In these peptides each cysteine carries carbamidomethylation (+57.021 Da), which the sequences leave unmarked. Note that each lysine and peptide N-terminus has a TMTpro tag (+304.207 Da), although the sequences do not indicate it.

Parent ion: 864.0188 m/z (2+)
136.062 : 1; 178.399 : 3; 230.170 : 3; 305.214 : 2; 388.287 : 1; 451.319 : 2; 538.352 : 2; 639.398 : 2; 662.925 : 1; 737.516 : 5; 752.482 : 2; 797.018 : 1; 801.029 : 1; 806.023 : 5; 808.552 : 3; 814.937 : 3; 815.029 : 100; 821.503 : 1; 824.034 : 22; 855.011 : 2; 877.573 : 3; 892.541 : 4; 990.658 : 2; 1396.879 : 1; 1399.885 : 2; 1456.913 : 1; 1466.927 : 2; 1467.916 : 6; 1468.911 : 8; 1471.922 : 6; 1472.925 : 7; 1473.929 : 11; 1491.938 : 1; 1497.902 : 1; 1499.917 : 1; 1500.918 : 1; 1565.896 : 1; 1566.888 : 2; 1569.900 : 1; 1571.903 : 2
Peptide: KAS[Phospho]LTSK
Conf.: tentative, 50%
Alternative assignments: KAS[Phospho]ITSK (tentative, 50%)
These differ only by I and L, which have the same mass.
Observed mass: 1726.023 Da
Ion assignments (best match):
451.319 → y1
538.352 → y2
639.398 → y3
752.482 → y4
737.516 → b1
808.552 → b2
821.503 → y5-H3PO4
892.541 → y6-H3PO4
877.573 → b3-H3PO4
990.658 → b4-H3PO4
815.029 → p-H3PO4²⁺
855.011 → p-H2O²⁺
305.214 → cleaved tag

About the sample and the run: The sample material stems from Homo sapiens. Conditions of this sample: extract: phosphopeptide enrichment (Fe-NTA). Protease used: trypsin. MS/MS on Orbitrap Fusion Lumos, fragmentation by HCD.